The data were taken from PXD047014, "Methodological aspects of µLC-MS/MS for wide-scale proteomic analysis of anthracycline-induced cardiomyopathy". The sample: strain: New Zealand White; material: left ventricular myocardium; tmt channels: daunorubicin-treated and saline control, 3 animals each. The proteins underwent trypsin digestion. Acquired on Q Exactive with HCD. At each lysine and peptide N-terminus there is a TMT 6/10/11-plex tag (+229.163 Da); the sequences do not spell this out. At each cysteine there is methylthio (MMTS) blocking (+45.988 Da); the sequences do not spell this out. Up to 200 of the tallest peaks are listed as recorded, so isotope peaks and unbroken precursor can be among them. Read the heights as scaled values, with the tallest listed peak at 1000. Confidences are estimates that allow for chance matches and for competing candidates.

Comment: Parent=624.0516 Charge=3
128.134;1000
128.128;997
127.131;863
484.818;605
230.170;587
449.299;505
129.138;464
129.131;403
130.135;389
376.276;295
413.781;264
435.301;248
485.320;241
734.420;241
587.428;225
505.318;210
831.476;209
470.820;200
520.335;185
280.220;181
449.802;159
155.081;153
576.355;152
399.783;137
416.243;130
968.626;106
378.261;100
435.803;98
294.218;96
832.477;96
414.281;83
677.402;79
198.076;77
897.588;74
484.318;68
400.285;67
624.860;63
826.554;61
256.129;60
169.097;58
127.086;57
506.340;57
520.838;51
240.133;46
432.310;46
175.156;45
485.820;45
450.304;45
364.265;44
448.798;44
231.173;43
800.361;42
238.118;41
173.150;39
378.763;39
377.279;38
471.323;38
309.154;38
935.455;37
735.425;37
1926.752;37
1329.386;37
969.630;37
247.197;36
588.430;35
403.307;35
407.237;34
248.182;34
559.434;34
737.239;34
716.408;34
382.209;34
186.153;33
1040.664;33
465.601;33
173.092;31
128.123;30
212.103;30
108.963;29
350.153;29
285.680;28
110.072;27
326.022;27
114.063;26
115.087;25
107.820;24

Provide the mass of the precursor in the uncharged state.
The m/z less the proton mass (1.00728), all multiplied by 3, is 1869.133 Da.

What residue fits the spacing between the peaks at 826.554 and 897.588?
A residue mass of 71.037, that of alanine (A), matches the observed gap of 71.034.

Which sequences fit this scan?
KPAAAAAPGTAEK 0.99

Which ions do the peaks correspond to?
ion	m/z
internal PG-CO	127.09
tag reporter	127.13
tag reporter	128.12
tag reporter	128.13
tag reporter	128.13
tag reporter	129.13
tag reporter	129.14
tag reporter	130.14
internal PG	155.08
internal PA	169.10
internal TA	173.09
cleaved tag	230.17
cleaved tag M+1	231.17
internal PGT-H2O	238.12
internal PAA	240.13
internal PGT	256.13
b1(2+)	294.22
y1	376.28
y1 M+1	377.28
b3(2+)	378.26
b3(2+) M+1	378.76
internal PAAAA	382.21
y6-H2O(2+)	407.24
b4(2+)	413.78
b4(2+) M+1	414.28
y6(2+)	416.24
b5(2+)	449.30
b5(2+) M+1	449.80
b5(2+) M+2	450.30
b6(2+)	484.82
b6(2+) M+1	485.32
b6(2+) M+2	485.82
y2	505.32
b7(2+)	520.34
b7(2+) M+1	520.84
a1	559.43
y3	576.36
b1	587.43
b1 M+1	588.43
y4	677.40
y5-H2O	716.41
y5	734.42
y5 M+1	735.43
b4	826.55
y6	831.48
y6 M+1	832.48
b5	897.59
b6	968.63
b6 M+1	969.63

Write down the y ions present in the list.
y1, y2, y3, y4, y5 and y6.

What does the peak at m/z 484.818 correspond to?
The ion at m/z 484.818 is b6(2+), corresponding to the first 6 residues (KPAAAA), charge 2+.

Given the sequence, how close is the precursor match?
Using the theoretical m/z of 624.0504, one obtains an error of +2.0 ppm.